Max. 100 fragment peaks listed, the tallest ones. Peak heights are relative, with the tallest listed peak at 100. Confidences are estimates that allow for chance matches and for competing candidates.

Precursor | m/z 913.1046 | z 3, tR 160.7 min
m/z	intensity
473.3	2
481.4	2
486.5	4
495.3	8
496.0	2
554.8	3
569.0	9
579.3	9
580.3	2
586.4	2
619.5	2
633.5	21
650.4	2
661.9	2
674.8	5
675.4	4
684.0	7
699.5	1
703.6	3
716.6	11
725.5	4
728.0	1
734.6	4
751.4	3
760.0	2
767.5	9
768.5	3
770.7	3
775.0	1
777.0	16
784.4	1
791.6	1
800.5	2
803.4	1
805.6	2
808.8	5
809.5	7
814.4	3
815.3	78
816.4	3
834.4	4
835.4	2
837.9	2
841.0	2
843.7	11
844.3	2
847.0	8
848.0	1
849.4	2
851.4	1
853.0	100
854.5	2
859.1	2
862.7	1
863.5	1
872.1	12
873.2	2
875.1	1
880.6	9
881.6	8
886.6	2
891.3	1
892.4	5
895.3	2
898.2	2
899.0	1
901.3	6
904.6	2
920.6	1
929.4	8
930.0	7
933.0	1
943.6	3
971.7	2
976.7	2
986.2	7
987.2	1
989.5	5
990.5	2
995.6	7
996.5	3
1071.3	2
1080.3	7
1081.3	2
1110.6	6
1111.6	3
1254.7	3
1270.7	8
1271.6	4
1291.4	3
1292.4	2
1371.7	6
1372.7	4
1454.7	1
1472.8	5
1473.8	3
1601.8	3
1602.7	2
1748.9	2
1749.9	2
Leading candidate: (+229.16)-AYDATTHFETTC(+57.02)DDIK(+229.16)DIY
ID confidence: 99%
Theoretical neutral mass: 2736.2995 Da
Error: -2.7 ppm
Bonds covered: 15 of 18
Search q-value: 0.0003
Protein: Rab GDP dissociation inhibitor beta (Gdi2, P50399)
Species: Rattus norvegicus
Measured neutral mass: 2736.292 Da
Specificity: one end was not made by the enzyme
Residues the ladder does not order: A1-D3, A4-T5
Marked peaks: 495.3 b(7)^2, 569.0 b(8)^2, 579.3 b(3), 580.3 b(3)+i, 633.5 b(9)^2, 684.0 b(10)^2, 734.6 b(11)^2, 751.4 b(5), 767.5 y(4), 768.5 y(4)+i, 777.0 b(16)^3, 814.4 b(12)^2, 815.3 b(17)^3, 834.4 b(6)-18, 835.4 b(6)-18+i, 853.0 b(18)^3, 872.1 b(13)^2, 880.6 y(5), 929.4 b(14)^2, 943.6 y(13)^2, 986.2 b(15)^2, 989.5 b(7), 990.5 b(7)+i, 995.6 y(6), 996.5 y(6)+i, 1110.6 y(7), 1111.6 y(7)+i, 1270.7 y(8), 1271.6 y(8)+i, 1371.7 y(9), 1372.7 y(9)+i, 1472.8 y(10), 1473.8 y(10)+i, 1601.8 y(11), 1602.7 y(11)+i, 1748.9 y(12), 1749.9 y(12)+i

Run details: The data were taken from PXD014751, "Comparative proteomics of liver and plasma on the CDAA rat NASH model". Taxonomy: Rattus norvegicus. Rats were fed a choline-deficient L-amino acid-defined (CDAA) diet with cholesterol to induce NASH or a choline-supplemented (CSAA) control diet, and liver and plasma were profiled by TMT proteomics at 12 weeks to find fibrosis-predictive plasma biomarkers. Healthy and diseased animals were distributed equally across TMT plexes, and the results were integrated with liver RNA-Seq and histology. Liver homogenised, or plasma depleted of six abundant proteins; SDS denaturation, TCEP/iodoacetamide, acetone precipitation, trypsin/LysC digest, TMT labelling, high-pH reversed-phase fractionation into 8 fractions; nanoLC C18 75 cm, Orbitrap Fusion Lumos SPS-MS3. Experimental condition: strain: Han Wistar (RjHan:WI); time: 12 weeks on diet; diet: CDAA and CSAA animals mixed in one TMT plex. The peptides come from proteins digested with trypsin. Note that the data were acquired on Orbitrap Fusion Lumos with CID fragmentation. Low-resolution MS/MS; allow 0.5 m/z on fragment masses.